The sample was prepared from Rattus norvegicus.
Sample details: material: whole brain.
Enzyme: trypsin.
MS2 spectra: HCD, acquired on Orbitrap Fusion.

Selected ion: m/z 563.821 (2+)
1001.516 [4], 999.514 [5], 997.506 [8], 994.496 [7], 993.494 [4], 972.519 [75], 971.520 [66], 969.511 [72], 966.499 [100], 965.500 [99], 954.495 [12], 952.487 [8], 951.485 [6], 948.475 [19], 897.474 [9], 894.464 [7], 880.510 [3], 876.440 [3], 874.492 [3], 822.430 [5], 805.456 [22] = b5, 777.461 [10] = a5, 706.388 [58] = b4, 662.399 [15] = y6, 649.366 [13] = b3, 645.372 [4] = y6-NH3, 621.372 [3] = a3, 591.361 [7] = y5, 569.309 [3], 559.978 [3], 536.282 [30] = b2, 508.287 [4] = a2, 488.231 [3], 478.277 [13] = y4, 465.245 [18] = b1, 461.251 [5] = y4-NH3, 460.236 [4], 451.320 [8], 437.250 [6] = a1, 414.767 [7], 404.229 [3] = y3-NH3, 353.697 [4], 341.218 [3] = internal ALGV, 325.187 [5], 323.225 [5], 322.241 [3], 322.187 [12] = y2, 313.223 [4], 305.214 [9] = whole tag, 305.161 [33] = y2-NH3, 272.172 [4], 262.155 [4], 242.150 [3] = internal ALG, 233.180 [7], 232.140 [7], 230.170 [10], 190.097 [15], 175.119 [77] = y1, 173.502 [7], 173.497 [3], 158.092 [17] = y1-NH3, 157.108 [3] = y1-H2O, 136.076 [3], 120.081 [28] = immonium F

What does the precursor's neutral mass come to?
1125.627 Da, i.e. (m/z − 1.00728) × 2.

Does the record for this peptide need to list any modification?
Yes: a TMTpro tag on the N-terminus and carbamidomethylation on C1.

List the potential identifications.
[TMTpro]-C[Carbamidomethyl]ALGVFR, probability 0.99